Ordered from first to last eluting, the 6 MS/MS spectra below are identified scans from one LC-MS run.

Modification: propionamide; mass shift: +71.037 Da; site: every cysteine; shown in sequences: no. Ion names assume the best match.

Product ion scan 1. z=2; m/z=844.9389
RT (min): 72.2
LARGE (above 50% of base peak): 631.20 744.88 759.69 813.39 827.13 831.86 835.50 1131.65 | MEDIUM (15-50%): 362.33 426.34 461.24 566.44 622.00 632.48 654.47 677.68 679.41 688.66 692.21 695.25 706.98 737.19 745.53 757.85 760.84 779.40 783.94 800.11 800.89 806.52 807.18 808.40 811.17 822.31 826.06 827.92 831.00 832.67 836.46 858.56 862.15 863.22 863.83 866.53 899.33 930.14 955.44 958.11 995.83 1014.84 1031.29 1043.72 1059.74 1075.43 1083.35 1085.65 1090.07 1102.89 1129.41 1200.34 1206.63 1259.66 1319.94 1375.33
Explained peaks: 461.24 -> y4; 631.20 -> y6 +AV; 759.69 -> y8 +GA; 858.56 -> y9 +V; 1131.65 -> y12 +TGD; 566.44 -> y12²⁺; 744.88 -> y15²⁺ +LDE; 1129.41 -> b12; 955.44 -> y10-H2O; 813.39 -> b8-H2O; 835.50 -> precursor-H2O²⁺; 760.84 -> y8 M+1
Likeliest peptide: SLLDETGDVGAAVEKGK
Conf.: secure, 99%
Cleavages seen: 7 of 16
Order not fixed by the main ion series: S1-L2, L3-E5, T6-D8, G10-A11, E14-K17

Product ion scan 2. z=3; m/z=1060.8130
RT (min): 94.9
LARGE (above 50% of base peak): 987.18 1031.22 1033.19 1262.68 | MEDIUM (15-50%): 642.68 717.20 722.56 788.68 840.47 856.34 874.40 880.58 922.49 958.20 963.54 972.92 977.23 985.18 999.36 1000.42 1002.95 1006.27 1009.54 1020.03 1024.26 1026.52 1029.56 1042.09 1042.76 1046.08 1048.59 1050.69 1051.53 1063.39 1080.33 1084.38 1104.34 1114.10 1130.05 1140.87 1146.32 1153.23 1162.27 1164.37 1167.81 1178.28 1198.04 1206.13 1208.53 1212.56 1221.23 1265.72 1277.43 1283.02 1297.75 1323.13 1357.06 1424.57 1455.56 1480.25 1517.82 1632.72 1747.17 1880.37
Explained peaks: 922.49 -> y8; 977.23 -> y17²⁺; 1297.75 -> y23²⁺; 1632.72 -> b14; 874.40 -> b15²⁺ +D; 987.18 -> b17²⁺ +PE; 1130.05 -> b20²⁺ +GVE; 1517.82 -> b27²⁺; 1221.23 -> b22-H2O²⁺
Likeliest peptide: LVM(+15.99)NLGYSHPVEM(+15.99)EDPEGVETVCDGQTK
Conf.: probable, 90%
Cleavages seen: 7 of 27
Order not fixed by the main ion series: L1-L5, G6-V11, E12-E14, P16-E17, G18-E20, T21-T27

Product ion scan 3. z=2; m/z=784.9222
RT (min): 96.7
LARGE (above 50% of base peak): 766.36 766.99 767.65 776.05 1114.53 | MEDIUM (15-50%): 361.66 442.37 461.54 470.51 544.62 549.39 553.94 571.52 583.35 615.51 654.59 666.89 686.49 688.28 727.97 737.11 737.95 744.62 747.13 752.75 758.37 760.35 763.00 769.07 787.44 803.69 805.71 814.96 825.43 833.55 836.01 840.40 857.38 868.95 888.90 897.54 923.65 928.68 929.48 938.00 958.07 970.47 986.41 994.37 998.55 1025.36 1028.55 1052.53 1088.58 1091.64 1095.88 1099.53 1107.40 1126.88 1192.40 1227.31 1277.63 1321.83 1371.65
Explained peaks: 544.62 -> y5; 615.51 -> y6 +A; 744.62 -> y7 +E; 1114.53 -> y10 +QEL; 583.35 -> b5; 825.43 -> b7 +EL; 776.05 -> precursor-H2O²⁺
Likeliest peptide: NLNIQELEAAQLGR
Conf.: secure, 99%
Cleavages seen: 5 of 13
Order not fixed by the main ion series: N1-I4, E6-L7, A10-R14

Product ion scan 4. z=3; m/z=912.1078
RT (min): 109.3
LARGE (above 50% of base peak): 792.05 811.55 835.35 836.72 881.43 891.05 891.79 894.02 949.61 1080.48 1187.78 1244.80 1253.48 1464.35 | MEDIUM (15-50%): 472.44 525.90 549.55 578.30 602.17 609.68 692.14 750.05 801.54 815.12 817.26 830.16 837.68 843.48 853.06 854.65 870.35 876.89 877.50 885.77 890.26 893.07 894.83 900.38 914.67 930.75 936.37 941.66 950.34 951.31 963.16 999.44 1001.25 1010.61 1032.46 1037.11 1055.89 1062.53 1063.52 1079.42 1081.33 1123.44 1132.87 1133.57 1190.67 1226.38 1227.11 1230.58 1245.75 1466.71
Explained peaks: 472.44 -> y4; 835.35 -> y7 +PEH; 949.61 -> y8 +N; 1062.53 -> y9 +L; 1133.57 -> y10 +A; 1001.25 -> y17²⁺; 792.05 -> y20³⁺ +WDA; 1244.80 -> y21²⁺ +D; 830.16 -> y21³⁺; 801.54 -> b13²⁺; 950.34 -> b16²⁺ +ALN; 999.44 -> b17²⁺ +P; 1230.58 -> b21²⁺
Likeliest peptide: M(+15.99)VDWDAIQAFRDHALNPEHPVTR
Conf.: secure, 98%
Cleavages seen: 10 of 22
Order not fixed by the main ion series: M1-V2, W4-A6, I7-H13, E18-H19, P20-V21, T22-R23

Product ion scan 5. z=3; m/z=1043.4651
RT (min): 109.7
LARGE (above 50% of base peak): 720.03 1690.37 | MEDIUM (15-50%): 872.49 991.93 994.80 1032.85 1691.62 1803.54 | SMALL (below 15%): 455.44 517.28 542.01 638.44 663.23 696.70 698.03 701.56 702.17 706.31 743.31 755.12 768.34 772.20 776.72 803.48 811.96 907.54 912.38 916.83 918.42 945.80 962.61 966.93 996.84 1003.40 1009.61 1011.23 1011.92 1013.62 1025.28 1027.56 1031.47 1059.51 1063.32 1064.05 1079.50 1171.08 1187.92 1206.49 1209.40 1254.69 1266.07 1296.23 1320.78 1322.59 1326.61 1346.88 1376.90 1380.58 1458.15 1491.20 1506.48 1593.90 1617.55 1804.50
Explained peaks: 1209.40 -> y10; 1296.23 -> y11 +S; 1506.48 -> y13 +PL; 1690.37 -> y15 +PS; 1803.54 -> y16 +I; 918.42 -> b7; 517.28 -> b8²⁺ +D; 663.23 -> b10²⁺ +EY; 720.03 -> b11²⁺ +I; 768.34 -> b12²⁺ +P; 811.96 -> b13²⁺ +S; 916.83 -> b15²⁺ +PL; 1025.28 -> b17²⁺ +SE; 1491.20 -> b25²⁺; 1804.50 -> y16 M+1
Likeliest peptide: RIKDEYIDEYIPSPLSEDDDITDEEE
Conf.: probable, 90%
Cleavages seen: 10 of 25
Order not fixed by the main ion series: R1-I7, E9-Y10, P14-L15, D18-E25

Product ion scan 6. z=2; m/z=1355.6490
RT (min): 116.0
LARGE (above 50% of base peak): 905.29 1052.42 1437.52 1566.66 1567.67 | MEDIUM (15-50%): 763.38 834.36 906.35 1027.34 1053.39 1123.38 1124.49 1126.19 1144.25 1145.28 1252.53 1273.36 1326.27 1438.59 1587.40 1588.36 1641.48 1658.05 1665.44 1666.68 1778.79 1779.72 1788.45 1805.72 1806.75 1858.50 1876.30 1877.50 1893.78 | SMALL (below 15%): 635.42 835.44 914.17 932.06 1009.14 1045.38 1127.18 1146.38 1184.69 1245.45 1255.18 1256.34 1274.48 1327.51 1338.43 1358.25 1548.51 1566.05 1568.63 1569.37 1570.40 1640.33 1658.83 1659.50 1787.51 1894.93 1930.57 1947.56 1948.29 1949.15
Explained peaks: 635.42 -> y6; 763.38 -> y7 +Q; 834.36 -> y8 +A; 905.29 -> y9 +A; 1052.42 -> y10 +F; 1123.38 -> y11 +A; 1252.53 -> y12 +E; 1437.52 -> y14 +AN; 1566.66 -> y15 +E; 1665.44 -> y16 +V; 1778.79 -> y17 +L; 1893.78 -> y18 +D; 1184.69 -> y22²⁺; 932.06 -> b9; 1045.38 -> b10 +L; 1144.25 -> b11 +V; 1273.36 -> b12 +E; 1587.40 -> b15 +ANE; 1805.72 -> b17 +AF; 1548.51 -> y15-H2O; 914.17 -> b9-H2O; 1027.34 -> b10-H2O; 1641.48 -> b16-NH3; 1245.45 -> a12; 835.44 -> y8 M+1; 906.35 -> y9 M+1; 1053.39 -> y10 M+1; 1124.49 -> y11 M+1; 1145.28 -> b11 M+1; 1274.48 -> b12 M+1; 1438.59 -> y14 M+1; 1567.67 -> y15 M+1; 1588.36 -> b15 M+1; 1779.72 -> y17 M+1; 1806.75 -> b17 M+1; 1894.93 -> y18 M+1
Likeliest peptide: AGLTIDDMDLVEANEAFAAQSCAVGK
Conf.: secure, 99%
Cleavages seen: 13 of 25
Order not fixed by the main ion series: A1-T4, I5-M8, A13-N14, S21-K26

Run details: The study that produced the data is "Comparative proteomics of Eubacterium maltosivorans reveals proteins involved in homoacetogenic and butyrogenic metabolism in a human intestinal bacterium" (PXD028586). Biological source: Eubacterium maltosivorans. The sample: material: cells; time: late exponential phase. The digest was prepared with trypsin. Fragmentation: CID; instrument: LTQ Orbitrap. MS2 resolution: low (0.5 m/z tolerance).